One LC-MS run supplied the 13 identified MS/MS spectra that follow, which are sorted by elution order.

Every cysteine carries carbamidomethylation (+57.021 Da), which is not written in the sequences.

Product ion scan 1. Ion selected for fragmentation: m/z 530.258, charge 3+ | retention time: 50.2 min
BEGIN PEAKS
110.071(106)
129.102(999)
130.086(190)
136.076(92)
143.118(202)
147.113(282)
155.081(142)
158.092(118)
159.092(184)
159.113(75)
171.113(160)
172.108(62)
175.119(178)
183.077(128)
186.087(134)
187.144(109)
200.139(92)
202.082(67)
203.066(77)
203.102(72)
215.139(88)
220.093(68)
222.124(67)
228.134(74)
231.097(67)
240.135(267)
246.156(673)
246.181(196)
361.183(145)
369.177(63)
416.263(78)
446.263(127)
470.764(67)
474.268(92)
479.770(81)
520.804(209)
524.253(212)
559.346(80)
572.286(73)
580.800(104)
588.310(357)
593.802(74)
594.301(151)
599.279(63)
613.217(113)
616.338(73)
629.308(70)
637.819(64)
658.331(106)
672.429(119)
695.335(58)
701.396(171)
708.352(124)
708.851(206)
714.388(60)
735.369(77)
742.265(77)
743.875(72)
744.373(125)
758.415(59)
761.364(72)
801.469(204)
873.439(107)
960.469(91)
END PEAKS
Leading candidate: QADNSDEKINIDAR
Posterior probability: 99%
Other candidates: none
PTMs: none
Calculated mass: 1587.7489 Da
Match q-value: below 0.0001
Neutral mass: 1587.752 Da
Annotated peaks: 175.119 y1; 246.156 y2; 361.183 y3; 474.268 y4; 588.310 y5; 701.396 y6; 479.770 y8 2+; 580.800 y10 2+; 637.819 y11 2+; 695.335 y12 2+; 158.092 y1-NH3; 470.764 y8-H2O 2+; 572.286 y10-NH3 2+; 629.308 y11-NH3 2+; 183.077 b2-NH3; 613.217 b6-H2O; 742.265 b7-H2O; 172.108 a2; 524.253 prec-H2O 3+

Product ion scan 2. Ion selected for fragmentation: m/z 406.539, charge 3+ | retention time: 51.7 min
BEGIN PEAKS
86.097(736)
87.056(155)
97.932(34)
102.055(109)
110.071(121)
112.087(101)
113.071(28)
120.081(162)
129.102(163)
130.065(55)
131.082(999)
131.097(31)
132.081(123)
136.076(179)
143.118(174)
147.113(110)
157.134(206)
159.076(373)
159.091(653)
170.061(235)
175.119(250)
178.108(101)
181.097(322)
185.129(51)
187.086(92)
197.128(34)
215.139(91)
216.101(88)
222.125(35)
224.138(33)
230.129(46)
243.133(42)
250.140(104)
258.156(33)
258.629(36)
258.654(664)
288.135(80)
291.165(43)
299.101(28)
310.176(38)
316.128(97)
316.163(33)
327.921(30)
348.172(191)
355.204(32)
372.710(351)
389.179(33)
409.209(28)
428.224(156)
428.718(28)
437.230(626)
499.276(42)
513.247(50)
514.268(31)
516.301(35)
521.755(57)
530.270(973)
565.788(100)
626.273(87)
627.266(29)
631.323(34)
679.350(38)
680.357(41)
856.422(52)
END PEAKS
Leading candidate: SAWEIDQGRR
Posterior probability: 99%
Other candidates: none
PTMs: none
Calculated mass: 1216.5949 Da
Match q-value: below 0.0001
Neutral mass: 1216.595 Da
Annotated peaks: 175.119 y1; 516.301 y4; 258.654 y4 2+; 631.323 y5; 316.163 y5 2+; 372.710 y6 2+; 437.230 y7 2+; 530.270 y8 2+; 565.788 y9 2+; 159.076 b2; 499.276 y4-NH3; 250.140 y4-NH3 2+; 856.422 y7-NH3; 428.224 y7-H2O 2+; 428.718 y7-NH3 2+; 521.755 y8-NH3 2+; 513.247 b9-H2O 2+; 131.082 a2; 215.139 internal EI-CO; 243.133 internal EI; 288.135 internal WE-CO; 316.128 internal WE; 86.097 L/I immonium; 102.055 E immonium; 112.087 R-NH3 immonium; 159.091 W immonium

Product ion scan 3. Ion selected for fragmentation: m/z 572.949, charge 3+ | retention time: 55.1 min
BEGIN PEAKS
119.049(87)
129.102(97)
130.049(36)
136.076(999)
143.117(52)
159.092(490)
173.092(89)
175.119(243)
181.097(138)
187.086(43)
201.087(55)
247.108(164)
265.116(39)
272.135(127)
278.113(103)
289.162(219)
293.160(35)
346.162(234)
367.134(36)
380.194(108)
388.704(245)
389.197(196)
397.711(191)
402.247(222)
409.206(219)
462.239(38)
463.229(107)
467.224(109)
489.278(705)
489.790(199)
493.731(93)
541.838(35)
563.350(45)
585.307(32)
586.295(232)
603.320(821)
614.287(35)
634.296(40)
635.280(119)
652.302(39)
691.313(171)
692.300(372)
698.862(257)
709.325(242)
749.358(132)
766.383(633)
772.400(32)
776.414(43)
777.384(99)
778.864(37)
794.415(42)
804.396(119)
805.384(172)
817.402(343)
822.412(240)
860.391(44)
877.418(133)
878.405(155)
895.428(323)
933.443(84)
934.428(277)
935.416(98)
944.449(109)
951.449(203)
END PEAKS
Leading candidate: QTLHGDGIEYNSLNR
Posterior probability: 99%
Other candidates: none
PTMs: none
Calculated mass: 1715.8227 Da
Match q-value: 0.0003
Neutral mass: 1715.825 Da
Annotated peaks: 175.119 y1; 289.162 y2; 402.247 y3; 489.278 y4; 603.320 y5; 766.383 y6; 895.428 y7; 652.302 b6; 709.325 b7; 822.412 b8; 951.449 b9; 272.135 y2-NH3; 585.307 y5-H2O; 586.295 y5-NH3; 293.160 y5-H2O 2+; 749.358 y6-NH3; 877.418 y7-H2O; 878.405 y7-NH3; 462.239 b4-H2O; 463.229 b4-NH3; 634.296 b6-H2O; 635.280 b6-NH3; 691.313 b7-H2O; 692.300 b7-NH3; 346.162 b7-H2O 2+; 804.396 b8-H2O; 805.384 b8-NH3; 933.443 b9-H2O; 934.428 b9-NH3; 467.224 b9-H2O 2+; 794.415 a8; 278.113 internal YN; 367.134 internal HGDG; 136.076 Y immonium

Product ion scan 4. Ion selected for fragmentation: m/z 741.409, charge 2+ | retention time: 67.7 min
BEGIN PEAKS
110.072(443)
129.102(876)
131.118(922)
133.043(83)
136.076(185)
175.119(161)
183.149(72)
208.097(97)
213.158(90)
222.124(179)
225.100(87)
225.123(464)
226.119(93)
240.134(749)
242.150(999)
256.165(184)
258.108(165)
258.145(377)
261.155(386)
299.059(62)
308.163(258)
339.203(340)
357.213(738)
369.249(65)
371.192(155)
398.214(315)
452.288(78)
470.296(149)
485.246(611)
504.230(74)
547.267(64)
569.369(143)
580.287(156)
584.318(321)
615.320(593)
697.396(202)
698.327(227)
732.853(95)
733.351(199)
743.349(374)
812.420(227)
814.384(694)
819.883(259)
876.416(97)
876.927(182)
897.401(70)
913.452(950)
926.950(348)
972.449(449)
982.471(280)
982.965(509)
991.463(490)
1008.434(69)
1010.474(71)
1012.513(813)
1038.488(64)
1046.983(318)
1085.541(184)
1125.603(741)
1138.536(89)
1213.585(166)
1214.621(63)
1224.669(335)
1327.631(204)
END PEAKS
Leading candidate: EKVIVVAYANYGR
Posterior probability: 99%
Other candidates: none
PTMs: none
Calculated mass: 1480.8038 Da
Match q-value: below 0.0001
Neutral mass: 1480.803 Da
Annotated peaks: 175.119 y1; 580.287 y5; 743.349 y6; 814.384 y7; 913.452 y8; 1012.513 y9; 1125.603 y10; 1224.669 y11; 258.145 b2; 357.213 b3; 470.296 b4; 569.369 b5; 240.134 b2-H2O; 339.203 b3-H2O; 452.288 b4-H2O; 136.076 Y immonium

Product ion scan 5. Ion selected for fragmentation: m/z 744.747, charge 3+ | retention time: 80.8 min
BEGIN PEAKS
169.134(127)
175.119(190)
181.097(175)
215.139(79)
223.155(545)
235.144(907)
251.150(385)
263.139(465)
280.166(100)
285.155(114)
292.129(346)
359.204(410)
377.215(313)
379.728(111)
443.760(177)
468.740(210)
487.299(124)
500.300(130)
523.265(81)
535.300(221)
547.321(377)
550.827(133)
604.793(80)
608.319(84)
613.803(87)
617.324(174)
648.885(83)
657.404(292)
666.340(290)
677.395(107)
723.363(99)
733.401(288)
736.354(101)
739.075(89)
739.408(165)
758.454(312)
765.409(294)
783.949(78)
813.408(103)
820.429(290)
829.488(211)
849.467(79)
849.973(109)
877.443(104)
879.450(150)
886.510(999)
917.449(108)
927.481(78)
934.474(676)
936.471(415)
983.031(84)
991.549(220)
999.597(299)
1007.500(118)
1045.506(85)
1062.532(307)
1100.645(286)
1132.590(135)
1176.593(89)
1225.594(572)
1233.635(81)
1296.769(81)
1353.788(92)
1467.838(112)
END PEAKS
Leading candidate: HIGNIMVNGPVTLGATGLKPSR
Posterior probability: 99%
Other candidates: none
PTMs: none
Calculated mass: 2231.2209 Da
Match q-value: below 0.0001
Neutral mass: 2231.219 Da
Annotated peaks: 175.119 y1; 359.204 y3; 487.299 y4; 657.404 y6; 758.454 y7; 379.728 y7 2+; 829.488 y8; 886.510 y9; 443.760 y9 2+; 999.597 y10; 500.300 y10 2+; 1100.645 y11; 550.827 y11 2+; 1296.769 y13; 648.885 y13 2+; 1353.788 y14; 677.395 y14 2+; 1467.838 y15; 783.949 y16 2+; 849.467 y17 2+; 991.549 y20 2+; 251.150 b2; 535.300 b5; 666.340 b6; 765.409 b7; 879.450 b8; 936.471 b9; 468.740 b9 2+; 1132.590 b11; 1233.635 b12; 617.324 b12 2+; 235.144 y4-H2O 2+; 983.031 y20-NH3 2+; 608.319 b12-H2O 2+; 223.155 a2; 739.075 prec-NH3 3+; 215.139 internal TL; 285.155 internal IGN; 739.408 prec-NH3 3+ isotope; 849.973 y17 2+ isotope

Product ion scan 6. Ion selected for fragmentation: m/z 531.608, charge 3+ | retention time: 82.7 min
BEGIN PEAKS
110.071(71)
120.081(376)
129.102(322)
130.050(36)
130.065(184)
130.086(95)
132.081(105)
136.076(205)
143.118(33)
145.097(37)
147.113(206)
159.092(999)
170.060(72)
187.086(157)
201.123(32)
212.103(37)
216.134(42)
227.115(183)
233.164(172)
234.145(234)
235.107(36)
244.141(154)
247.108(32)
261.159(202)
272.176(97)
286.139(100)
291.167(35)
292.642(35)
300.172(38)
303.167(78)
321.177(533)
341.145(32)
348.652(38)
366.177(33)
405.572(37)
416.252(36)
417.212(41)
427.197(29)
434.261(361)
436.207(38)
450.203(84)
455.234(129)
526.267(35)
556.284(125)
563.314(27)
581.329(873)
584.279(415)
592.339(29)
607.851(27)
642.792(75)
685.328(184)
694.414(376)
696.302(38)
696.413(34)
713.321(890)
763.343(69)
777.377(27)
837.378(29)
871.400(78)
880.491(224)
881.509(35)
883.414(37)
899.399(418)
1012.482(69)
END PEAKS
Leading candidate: SRPNEEWIFLSSK
Posterior probability: 99%
Other candidates: none
PTMs: none
Calculated mass: 1591.7995 Da
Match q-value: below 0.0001
Neutral mass: 1591.802 Da
Annotated peaks: 147.113 y1; 234.145 y2; 321.177 y3; 434.261 y4; 581.329 y5; 291.167 y5 2+; 694.414 y6; 880.491 y7; 244.141 b2; 455.234 b4; 584.279 b5; 292.642 b5 2+; 713.321 b6; 899.399 b7; 450.203 b7 2+; 1012.482 b8; 129.102 y1-H2O; 130.086 y1-NH3; 216.134 y2-H2O; 303.167 y3-H2O; 416.252 y4-H2O; 563.314 y5-H2O; 227.115 b2-NH3; 348.652 b6-NH3 2+; 556.284 a5; 685.328 a6; 871.400 a7; 201.123 internal LS; 212.103 internal PN; 233.164 internal IF-CO; 261.159 internal IF; 272.176 internal WI-CO; 300.172 internal WI; 341.145 internal PNE; 120.081 F immonium; 159.092 W immonium

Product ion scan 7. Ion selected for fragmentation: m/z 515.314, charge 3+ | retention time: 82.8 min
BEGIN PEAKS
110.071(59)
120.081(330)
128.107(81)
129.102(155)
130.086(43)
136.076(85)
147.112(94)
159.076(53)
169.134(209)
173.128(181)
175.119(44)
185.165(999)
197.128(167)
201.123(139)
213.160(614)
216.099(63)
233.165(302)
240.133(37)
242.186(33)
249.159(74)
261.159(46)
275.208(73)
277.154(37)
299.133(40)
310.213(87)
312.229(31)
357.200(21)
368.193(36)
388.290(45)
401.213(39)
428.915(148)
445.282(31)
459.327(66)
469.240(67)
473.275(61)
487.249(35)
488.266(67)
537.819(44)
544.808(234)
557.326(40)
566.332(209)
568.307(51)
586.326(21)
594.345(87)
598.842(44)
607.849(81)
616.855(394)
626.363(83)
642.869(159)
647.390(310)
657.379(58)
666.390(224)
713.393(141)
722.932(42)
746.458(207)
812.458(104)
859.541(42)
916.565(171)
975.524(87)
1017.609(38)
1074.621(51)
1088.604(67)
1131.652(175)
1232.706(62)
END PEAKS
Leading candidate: VLVTGGTGLVGMALKK
Posterior probability: 99%
Other candidates: none
PTMs: none
Calculated mass: 1542.9167 Da
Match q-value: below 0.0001
Neutral mass: 1542.920 Da
Annotated peaks: 147.112 y1; 275.208 y2; 388.290 y3; 459.327 y4; 647.390 y6; 746.458 y7; 859.541 y8; 916.565 y9; 1017.609 y10; 1074.621 y11; 537.819 y11 2+; 1131.652 y12; 566.332 y12 2+; 1232.706 y13; 616.855 y13 2+; 666.390 y14 2+; 722.932 y15 2+; 213.160 b2; 312.229 b3; 129.102 y1-H2O; 130.086 y1-NH3; 557.326 y12-H2O 2+; 607.849 y13-H2O 2+; 657.379 y14-H2O 2+; 185.165 a2; 159.076 internal TG; 173.128 internal VT-CO; 201.123 internal VT; 216.099 internal TGG; 242.186 internal LK

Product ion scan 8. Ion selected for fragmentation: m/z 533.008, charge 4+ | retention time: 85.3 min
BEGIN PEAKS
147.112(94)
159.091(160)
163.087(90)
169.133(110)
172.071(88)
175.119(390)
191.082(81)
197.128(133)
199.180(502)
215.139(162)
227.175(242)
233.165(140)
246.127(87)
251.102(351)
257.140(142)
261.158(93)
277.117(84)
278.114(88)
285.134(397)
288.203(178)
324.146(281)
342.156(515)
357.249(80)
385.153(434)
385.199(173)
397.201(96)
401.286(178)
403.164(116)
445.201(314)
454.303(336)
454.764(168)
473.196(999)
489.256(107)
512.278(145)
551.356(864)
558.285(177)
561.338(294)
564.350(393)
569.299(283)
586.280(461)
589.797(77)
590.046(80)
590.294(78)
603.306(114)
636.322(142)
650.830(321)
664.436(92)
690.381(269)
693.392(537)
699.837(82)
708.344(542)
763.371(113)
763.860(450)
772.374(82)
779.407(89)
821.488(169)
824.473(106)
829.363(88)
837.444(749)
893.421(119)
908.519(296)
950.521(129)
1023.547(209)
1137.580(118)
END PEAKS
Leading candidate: HFGMLQDYNDSKEYLLR
Posterior probability: 99%
Other candidates: none
PTMs: none
Calculated mass: 2128.0048 Da
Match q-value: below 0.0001
Neutral mass: 2128.003 Da
Annotated peaks: 175.119 y1; 288.203 y2; 401.286 y3; 564.350 y4; 693.392 y5; 821.488 y6; 908.519 y7; 454.764 y7 2+; 1023.547 y8; 512.278 y8 2+; 1137.580 y9; 569.299 y9 2+; 650.830 y10 2+; 708.344 y11 2+; 772.374 y12 2+; 285.134 b2; 342.156 b3; 473.196 b4; 586.280 b5; 829.363 b7; 699.837 y11-NH3 2+; 763.371 y12-H2O 2+; 763.860 y12-NH3 2+; 324.146 b3-H2O; 257.140 a2; 445.201 a4; 558.285 a5; 199.180 internal LL-CO; 227.175 internal LL; 278.114 internal YN

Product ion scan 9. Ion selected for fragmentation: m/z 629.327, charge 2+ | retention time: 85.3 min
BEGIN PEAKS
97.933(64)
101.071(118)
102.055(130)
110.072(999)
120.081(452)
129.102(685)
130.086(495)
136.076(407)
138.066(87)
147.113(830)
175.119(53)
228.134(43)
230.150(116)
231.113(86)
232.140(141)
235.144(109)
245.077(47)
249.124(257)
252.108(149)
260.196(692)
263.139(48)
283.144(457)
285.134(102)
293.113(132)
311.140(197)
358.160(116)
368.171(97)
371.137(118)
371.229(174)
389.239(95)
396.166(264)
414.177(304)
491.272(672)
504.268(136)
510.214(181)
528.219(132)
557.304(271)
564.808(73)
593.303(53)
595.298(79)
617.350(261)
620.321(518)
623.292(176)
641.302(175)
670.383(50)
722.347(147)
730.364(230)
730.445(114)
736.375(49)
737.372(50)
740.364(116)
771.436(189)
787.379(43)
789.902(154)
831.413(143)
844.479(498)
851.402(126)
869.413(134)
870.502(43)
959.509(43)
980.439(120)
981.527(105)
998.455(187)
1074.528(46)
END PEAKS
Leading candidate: EFHNILDEIK
Posterior probability: 99%
Other candidates: none
PTMs: none
Calculated mass: 1256.6401 Da
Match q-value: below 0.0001
Neutral mass: 1256.639 Da
Annotated peaks: 147.113 y1; 260.196 y2; 389.239 y3; 504.268 y4; 617.350 y5; 844.479 y7; 981.527 y8; 491.272 y8 2+; 564.808 y9 2+; 414.177 b3; 528.219 b4; 641.302 b5; 869.413 b7; 998.455 b8; 129.102 y1-H2O; 130.086 y1-NH3; 371.229 y3-H2O; 396.166 b3-H2O; 510.214 b4-H2O; 623.292 b5-H2O; 736.375 b6-H2O; 851.402 b7-H2O; 980.439 b8-H2O; 102.055 a1; 249.124 a2; 620.321 prec-H2O 2+; 228.134 internal NI; 245.077 internal DE; 252.108 internal HN; 285.134 internal FH; 358.160 internal LDE; 110.072 H immonium; 120.081 F immonium

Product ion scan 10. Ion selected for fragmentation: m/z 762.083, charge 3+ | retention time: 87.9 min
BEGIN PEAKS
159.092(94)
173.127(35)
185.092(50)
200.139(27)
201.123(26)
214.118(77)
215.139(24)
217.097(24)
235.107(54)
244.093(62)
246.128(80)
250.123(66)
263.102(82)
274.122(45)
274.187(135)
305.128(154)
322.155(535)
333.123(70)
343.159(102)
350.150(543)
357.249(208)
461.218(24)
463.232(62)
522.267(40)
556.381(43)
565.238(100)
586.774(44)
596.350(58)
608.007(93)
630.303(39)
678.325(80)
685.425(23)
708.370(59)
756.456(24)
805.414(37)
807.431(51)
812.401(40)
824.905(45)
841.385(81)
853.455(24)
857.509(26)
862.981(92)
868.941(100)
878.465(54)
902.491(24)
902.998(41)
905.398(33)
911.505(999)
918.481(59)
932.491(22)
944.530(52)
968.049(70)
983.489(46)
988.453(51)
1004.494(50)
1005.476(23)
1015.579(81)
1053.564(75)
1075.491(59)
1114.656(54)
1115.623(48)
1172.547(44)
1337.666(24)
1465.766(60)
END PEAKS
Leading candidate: WYIPPQQASVVASTAEAKPLK
Posterior probability: 99%
Other candidates: none
PTMs: none
Calculated mass: 2283.2263 Da
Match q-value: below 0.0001
Neutral mass: 2283.227 Da
Annotated peaks: 357.249 y3; 556.381 y5; 685.425 y6; 756.456 y7; 857.509 y8; 1015.579 y10; 1114.656 y11; 862.981 y17 2+; 911.505 y18 2+; 608.007 y18 3+; 968.049 y19 2+; 350.150 b2; 463.232 b3; 902.998 y18-NH3 2+; 322.155 a2; 200.139 internal AK; 522.267 internal PPQQA; 159.092 W immonium

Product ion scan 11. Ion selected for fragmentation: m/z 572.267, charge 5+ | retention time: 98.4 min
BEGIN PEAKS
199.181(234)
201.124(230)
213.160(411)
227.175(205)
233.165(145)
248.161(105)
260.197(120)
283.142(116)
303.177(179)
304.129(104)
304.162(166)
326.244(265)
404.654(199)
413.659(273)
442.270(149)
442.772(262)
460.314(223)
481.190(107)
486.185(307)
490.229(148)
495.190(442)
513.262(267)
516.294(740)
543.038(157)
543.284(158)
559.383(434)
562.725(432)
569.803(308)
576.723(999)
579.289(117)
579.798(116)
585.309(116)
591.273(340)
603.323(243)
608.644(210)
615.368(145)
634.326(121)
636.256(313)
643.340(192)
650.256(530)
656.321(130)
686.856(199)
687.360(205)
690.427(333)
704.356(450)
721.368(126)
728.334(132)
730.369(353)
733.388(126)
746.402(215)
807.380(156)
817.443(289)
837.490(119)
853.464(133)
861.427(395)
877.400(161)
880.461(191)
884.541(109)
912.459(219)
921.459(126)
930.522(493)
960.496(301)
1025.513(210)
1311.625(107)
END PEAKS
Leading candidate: HEGYDHSYYFVSSFIGDHIAFHTK
Posterior probability: 99%
Other candidates: none
PTMs: none
Calculated mass: 2856.2932 Da
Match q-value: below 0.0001
Neutral mass: 2856.299 Da
Annotated peaks: 248.161 y2; 603.323 y5; 853.464 y7; 1025.513 y9; 513.262 y9 2+; 569.803 y10 2+; 643.340 y11 2+; 686.856 y12 2+; 730.369 y13 2+; 413.659 b7 2+; 495.190 b8 2+; 576.723 b9 2+; 650.256 b10 2+; 585.309 y5-H2O; 634.326 y11-H2O 2+; 721.368 y13-H2O 2+; 404.654 b7-H2O 2+; 486.185 b8-H2O 2+; 687.360 y12 2+ isotope

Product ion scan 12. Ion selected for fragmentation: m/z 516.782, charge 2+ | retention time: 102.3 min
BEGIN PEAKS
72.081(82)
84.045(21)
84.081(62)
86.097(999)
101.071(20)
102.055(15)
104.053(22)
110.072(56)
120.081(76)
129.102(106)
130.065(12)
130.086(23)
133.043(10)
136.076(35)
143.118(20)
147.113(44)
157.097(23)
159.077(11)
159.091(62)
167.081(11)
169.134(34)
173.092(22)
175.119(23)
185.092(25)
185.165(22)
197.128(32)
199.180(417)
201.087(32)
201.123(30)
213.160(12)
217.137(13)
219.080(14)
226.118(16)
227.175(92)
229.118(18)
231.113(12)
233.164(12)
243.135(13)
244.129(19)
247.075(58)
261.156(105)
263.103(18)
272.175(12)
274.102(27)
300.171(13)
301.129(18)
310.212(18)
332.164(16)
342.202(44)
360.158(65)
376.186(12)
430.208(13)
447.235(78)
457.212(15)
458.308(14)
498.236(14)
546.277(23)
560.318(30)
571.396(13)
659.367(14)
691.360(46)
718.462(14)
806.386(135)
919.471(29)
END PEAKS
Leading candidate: LLDMLWNK
Posterior probability: 99%
Other candidates: none
PTMs: none
Calculated mass: 1031.5474 Da
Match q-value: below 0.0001
Neutral mass: 1031.549 Da
Annotated peaks: 147.113 y1; 261.156 y2; 447.235 y3; 560.318 y4; 691.360 y5; 806.386 y6; 919.471 y7; 227.175 b2; 342.202 b3; 129.102 y1-H2O; 130.086 y1-NH3; 244.129 y2-NH3; 430.208 y3-NH3; 199.180 a2; 201.123 internal LD-CO; 219.080 internal DM-CO; 229.118 internal LD; 247.075 internal DM; 272.175 internal LW-CO; 300.171 internal LW; 301.129 internal WN; 360.158 internal LDM; 84.081 K-NH3 immonium; 86.097 L/I immonium; 104.053 M immonium; 159.091 W immonium

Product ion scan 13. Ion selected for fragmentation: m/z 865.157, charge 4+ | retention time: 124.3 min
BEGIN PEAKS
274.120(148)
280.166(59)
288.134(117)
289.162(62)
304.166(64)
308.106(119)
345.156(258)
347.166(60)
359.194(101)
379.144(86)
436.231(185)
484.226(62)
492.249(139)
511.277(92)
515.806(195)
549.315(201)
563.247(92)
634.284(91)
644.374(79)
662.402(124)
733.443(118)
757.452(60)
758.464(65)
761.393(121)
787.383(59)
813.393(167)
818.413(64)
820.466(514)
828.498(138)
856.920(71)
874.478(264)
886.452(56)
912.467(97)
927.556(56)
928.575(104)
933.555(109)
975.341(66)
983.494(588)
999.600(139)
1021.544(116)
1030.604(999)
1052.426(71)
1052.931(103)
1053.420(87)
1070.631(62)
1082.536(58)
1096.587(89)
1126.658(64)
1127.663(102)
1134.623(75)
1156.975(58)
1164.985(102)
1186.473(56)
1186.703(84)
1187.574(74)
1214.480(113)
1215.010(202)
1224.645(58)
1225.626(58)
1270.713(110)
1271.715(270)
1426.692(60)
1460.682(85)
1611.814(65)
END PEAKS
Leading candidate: FCAPSDHCPIMDKDWENPAGVPISAILFGGR
Posterior probability: 90%
Other candidates: none
PTMs: only the fixed ones
Calculated mass: 3456.6053 Da
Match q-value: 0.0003
Neutral mass: 3456.599 Da
Annotated peaks: 289.162 y3; 436.231 y4; 549.315 y5; 662.402 y6; 733.443 y7; 820.466 y8; 933.555 y9; 1030.604 y10; 515.806 y10 2+; 1186.703 y12; 308.106 b2; 379.144 b3; 975.341 b8; 1052.426 b17 2+; 1164.985 b20 2+; 1052.931 b17 2+ isotope
Likely interfering peptide: SWALGSGAAVALAAAAAAAK [z=2] - 274.120 b2; 345.156 b3; 644.374 y8; 828.498 y10; 1126.658 y14; 1270.713 y16

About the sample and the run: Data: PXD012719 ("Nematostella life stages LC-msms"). The material is from Nematostella vectensis. The digest was prepared with trypsin. Mass spectrometer Q Exactive, fragmentation HCD.